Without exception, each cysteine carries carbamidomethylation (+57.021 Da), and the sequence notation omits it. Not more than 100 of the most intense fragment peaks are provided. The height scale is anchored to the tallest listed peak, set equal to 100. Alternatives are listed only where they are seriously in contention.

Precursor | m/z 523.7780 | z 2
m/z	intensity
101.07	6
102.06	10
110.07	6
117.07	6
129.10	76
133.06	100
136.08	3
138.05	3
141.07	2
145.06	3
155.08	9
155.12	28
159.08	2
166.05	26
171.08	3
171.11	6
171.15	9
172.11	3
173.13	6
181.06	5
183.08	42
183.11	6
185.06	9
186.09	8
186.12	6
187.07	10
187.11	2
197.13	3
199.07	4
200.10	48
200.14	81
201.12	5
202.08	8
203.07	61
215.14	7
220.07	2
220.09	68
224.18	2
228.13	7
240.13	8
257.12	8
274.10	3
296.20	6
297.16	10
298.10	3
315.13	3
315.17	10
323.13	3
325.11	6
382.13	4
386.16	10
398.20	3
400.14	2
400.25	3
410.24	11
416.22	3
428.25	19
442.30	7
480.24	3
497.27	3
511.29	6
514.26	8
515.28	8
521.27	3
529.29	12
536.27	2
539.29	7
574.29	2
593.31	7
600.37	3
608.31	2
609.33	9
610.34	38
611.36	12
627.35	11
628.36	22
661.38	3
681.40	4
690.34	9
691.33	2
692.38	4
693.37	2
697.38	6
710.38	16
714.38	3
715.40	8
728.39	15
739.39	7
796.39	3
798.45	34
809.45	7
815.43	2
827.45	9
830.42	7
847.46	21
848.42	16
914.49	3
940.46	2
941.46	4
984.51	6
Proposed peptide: AQGEKITVSN
How sure: 0.99
Formula: C43H75N13O17; Calculated mass: 1045.5404 Da; Explained intensity: 45%; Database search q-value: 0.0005; Taxon: Bacillus subtilis; Termini: one end was not made by the enzyme
Explained peaks:
m/z 133.06: y1
m/z 220.09: y2
m/z 203.07: y2-NH3
m/z 200.10: b2
m/z 183.08: b2-NH3
m/z 847.46: y8
m/z 428.25: int. GEKI
m/z 710.38: b7-H2O
m/z 728.39: b7
m/z 627.35: b6
m/z 386.16: b4
m/z 102.06: imm E
m/z 315.17: int. GEK
m/z 297.16: int. GEK-H2O
m/z 827.45: b8
m/z 609.33: b6-H2O
m/z 257.12: b3
m/z 514.26: b5
m/z 202.08: y2-H2O
m/z 515.28: y5-H2O
m/z 442.30: int. KITV
m/z 830.42: y8-NH3
m/z 809.45: b8-H2O
m/z 101.07: imm Q
m/z 172.11: a2
m/z 661.38: y6
m/z 914.49: b9
m/z 315.13: int. QGE

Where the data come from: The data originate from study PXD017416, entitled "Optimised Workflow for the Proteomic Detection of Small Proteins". Source species: Bacillus subtilis subsp. subtilis str. 168. Recorded for this sample: strain: 168 trp+; material: cells (intracellular proteins); extract: Lys-C digest; method: Q Exactive, HCD. MS/MS fragmentation: HCD.